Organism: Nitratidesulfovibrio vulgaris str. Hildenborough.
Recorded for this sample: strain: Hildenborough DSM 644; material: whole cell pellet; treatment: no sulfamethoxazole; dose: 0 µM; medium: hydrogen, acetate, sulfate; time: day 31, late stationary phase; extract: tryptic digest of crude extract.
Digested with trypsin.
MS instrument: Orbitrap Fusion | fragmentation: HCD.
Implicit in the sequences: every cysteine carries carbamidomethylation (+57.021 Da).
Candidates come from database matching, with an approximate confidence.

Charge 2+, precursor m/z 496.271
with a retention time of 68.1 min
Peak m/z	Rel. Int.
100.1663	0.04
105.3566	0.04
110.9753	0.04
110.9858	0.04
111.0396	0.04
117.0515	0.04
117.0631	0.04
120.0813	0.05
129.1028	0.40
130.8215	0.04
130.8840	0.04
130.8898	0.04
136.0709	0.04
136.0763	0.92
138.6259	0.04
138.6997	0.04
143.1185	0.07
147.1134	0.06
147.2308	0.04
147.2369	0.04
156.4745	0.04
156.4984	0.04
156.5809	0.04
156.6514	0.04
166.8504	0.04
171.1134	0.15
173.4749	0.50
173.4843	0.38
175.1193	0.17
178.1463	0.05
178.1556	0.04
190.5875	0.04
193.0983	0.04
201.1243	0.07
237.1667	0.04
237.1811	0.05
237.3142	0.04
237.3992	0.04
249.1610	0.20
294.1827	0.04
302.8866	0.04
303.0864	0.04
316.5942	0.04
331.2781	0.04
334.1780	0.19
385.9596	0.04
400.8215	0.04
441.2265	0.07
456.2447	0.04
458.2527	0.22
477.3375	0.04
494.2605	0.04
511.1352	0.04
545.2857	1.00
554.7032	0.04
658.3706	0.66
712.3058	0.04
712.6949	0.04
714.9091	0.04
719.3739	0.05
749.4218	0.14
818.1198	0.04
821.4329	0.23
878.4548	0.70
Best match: LGYISPWR
Certainty: 0.99
Next best: nothing close
Calculated monoisotopic mass: 990.5287 Da; Cleavages seen: 6 of 7; From protein: Phosphonates import ATP-binding protein PhnC (phnC, Q72AQ6); Protein positions: 121-128; Species: Nitratidesulfovibrio vulgaris; Order taken from the database: P6-W7
Ion assignments:
y4 545.29
imm. Y 136.08
y7 878.45
y5 658.37
y6 821.43
y3 458.25
b3 334.18
y1 175.12
b2 171.11
y3-NH3 441.23
a2 143.12
int IS 201.12